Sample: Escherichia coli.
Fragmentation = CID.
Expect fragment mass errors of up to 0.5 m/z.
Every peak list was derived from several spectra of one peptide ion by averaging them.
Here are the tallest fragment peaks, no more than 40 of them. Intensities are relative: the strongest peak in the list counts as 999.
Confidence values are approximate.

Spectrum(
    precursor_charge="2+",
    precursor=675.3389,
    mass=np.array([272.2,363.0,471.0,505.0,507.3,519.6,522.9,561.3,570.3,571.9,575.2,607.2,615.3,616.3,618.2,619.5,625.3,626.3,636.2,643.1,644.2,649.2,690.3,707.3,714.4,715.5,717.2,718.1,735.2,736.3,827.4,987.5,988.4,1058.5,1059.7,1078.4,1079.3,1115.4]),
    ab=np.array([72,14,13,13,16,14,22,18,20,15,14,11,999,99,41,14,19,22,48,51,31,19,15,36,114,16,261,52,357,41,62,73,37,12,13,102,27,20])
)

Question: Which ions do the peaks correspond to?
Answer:
y2 +PR 272.2
y5 +PFV 615.3
y6 +V 714.4
y7 +L 827.4
y8 +C[Carbamidomethyl] 987.5
y10 +GA 1115.4
b6 636.2
b7 +V 735.2
b10 +PFV 1078.4
b6-H2O 618.2
b7-H2O 717.2
a7 707.3
y5 M+1 616.3
y6 M+1 715.5
b7-H2O M+1 718.1
b7 M+1 736.3
y8 M+1 988.4
b10 M+1 1079.3

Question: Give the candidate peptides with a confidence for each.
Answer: M[Oxidation]SGAC[Carbamidomethyl]LVPFVPR
How sure: almost certain

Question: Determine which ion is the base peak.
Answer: m/z 615.3 is labelled y5, which refers to the last 5 residues (PFVPR), charge 1+.

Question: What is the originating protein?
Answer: Lipid A biosynthesis lauroyltransferase (lpxL, P0ACV0), residues 231 to 242.

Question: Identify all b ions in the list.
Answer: b6, b7 and b10.